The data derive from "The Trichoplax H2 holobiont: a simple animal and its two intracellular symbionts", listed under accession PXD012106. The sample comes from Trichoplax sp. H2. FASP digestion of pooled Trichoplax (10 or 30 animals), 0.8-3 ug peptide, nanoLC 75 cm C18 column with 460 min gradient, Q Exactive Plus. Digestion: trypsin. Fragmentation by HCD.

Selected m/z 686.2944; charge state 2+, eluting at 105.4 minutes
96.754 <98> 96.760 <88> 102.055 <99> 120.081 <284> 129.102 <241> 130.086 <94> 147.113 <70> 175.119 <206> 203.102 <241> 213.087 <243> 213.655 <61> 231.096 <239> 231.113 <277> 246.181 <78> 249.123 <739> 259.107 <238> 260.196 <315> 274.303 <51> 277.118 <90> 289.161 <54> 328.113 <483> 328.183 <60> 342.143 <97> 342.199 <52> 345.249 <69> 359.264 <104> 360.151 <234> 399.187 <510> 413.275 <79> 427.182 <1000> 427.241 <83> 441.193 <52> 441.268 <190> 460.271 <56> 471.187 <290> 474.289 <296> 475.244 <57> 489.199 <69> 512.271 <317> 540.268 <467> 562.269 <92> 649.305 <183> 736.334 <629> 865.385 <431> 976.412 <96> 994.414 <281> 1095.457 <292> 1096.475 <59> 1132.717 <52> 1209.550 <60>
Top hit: EFTEESSSNWR
How sure: confident, 99%
Elemental formula: C58H82N16O23
Calculated monoisotopic mass: 1370.5739 Da
Precursor error: +0.3 ppm
Matched intensity: 38%
Cleavages seen: 8 of 10
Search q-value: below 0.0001
From protein: HMG box domain-containing protein (TRIADDRAFT_59858, B3S6M5)
Observed mass: 1370.574 Da
Residues the ladder does not order: E1-F2, N9-W10
Annotation:
- a1, 102.055
- imm. F, 120.081
- y1, 175.119
- a2, 249.123
- b2-18, 259.107
- b2, 277.118
- b3-18, 360.151
- y3, 475.244
- b4-18, 489.199
- y4, 562.269
- y5, 649.305
- y6, 736.334
- y7, 865.385
- y8-18, 976.412
- y8, 994.414
- y9, 1095.457